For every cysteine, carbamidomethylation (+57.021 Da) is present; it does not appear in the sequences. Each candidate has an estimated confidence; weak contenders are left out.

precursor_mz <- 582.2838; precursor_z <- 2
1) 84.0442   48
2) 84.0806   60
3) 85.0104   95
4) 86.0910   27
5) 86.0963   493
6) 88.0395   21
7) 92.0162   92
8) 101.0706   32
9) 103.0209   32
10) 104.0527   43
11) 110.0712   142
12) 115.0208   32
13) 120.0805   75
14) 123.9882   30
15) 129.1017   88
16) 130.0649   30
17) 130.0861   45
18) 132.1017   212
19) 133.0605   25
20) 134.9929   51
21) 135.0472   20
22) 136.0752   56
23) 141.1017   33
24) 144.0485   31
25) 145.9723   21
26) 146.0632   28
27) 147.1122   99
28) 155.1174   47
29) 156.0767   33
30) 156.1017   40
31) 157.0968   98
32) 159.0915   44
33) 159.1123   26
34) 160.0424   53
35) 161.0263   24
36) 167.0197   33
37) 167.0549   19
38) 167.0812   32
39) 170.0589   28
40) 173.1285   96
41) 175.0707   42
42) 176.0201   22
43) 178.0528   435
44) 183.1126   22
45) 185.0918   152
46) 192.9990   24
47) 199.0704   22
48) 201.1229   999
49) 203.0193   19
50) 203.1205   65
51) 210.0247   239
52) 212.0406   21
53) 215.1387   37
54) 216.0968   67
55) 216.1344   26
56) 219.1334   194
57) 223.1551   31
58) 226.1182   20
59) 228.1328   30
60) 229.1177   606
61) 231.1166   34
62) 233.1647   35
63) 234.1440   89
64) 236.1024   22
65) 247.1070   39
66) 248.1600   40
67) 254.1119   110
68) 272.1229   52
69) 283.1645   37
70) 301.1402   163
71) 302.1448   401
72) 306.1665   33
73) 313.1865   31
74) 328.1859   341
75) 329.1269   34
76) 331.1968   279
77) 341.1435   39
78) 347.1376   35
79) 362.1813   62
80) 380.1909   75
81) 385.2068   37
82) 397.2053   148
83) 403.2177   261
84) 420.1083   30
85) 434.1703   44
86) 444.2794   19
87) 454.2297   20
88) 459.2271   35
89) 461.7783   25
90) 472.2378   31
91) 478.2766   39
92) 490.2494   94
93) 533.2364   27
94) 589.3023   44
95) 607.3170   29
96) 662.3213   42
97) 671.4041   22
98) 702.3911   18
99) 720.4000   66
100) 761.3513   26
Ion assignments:
* 201.1229 = a2
* 229.1177 = b2
* 86.0963 = imm. L/I
* 328.1859 = b3
* 403.2177 = y4
* 132.1017 = y1
* 219.1334 = y2
* 254.1119 = internal-SPS-H2O
* 490.2494 = y5
* 272.1229 = internal-SPS
* 84.0442 = imm. Q-NH3
* 434.1703 = internal-MSQS
* 104.0527 = imm. M
* 385.2068 = y4-H2O
* 459.2271 = b4
* 347.1376 = internal-MSQ
* 329.1269 = internal-MSQ-H2O
* 306.1665 = y3
* 101.0706 = imm. Q
* 472.2378 = y5-H2O
* 761.3513 = b7
* 88.0395 = a1
What it could be:
  DIVMSQSPSSL (near certain)
Modified residues: none; Elemental formula: C48H82N12O19S; Monoisotopic mass: 1162.5540 Da; Share of listed intensity explained: 44%; Bonds covered: 8 of 10; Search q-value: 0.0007; Observed mass: 1162.553 Da; Cleavage: one end was not made by the enzyme

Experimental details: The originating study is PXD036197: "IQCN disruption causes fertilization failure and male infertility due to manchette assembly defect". Sample from Mus musculus. Recorded for this sample: strain: C57BL/6J; material: testis; time: 8 weeks of age; extract: calmodulin immunoprecipitation eluate. Digest: trypsin. Instrument | Q Exactive HF. Charge deconvolution was applied to those fragments whose charge was readable.